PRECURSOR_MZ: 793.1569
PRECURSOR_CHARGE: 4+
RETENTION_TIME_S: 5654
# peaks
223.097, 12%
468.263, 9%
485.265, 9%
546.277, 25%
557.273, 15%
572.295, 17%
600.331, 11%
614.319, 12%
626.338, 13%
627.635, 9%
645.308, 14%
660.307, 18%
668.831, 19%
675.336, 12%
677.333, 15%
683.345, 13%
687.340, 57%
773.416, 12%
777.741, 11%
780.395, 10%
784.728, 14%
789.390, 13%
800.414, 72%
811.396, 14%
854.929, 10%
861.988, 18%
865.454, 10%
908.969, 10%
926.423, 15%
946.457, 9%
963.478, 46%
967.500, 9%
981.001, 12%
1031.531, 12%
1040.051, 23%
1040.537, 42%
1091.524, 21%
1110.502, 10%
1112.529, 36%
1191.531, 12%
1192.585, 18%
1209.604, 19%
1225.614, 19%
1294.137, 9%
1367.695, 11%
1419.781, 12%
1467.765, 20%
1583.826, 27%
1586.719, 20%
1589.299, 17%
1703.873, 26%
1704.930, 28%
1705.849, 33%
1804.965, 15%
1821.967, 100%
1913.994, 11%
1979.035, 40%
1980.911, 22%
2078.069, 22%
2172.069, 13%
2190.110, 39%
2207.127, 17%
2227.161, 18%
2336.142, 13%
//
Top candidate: SKAEAEALYQTK[Formyl]VQQLQISVDQHGDNLK (40%)
Labelled peaks:
* 683.345 = y6+
* 811.396 = y7+
* 926.423 = y8+
* 1112.529 = y10+
* 1225.614 = y11+
* 677.333 = y12++
* 1821.967 = y16+
* 1040.051 = y18++
* 2207.127 = y19+
* 687.340 = b7+
* 800.414 = b8+
* 963.478 = b9+
* 1091.524 = b10+
* 546.277 = b10++
* 1192.585 = b11+
* 1703.873 = b15+
* 908.969 = b16++
* 668.831 = y12-NH3++
* 789.390 = y14-NH3++
* 1705.849 = y15-NH3+
* 981.001 = y17-NH3++
* 1031.531 = y18-NH3++
* 2190.110 = y19-NH3+
* 946.457 = b9-NH3+
* 2227.161 = b20-NH3+

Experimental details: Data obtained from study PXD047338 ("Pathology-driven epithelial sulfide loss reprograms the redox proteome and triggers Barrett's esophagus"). The sample was obtained from Homo sapiens. Sample details: material: esophageal biopsy. The peptides come from proteins digested with trypsin. Recorded on timsTOF Pro 2.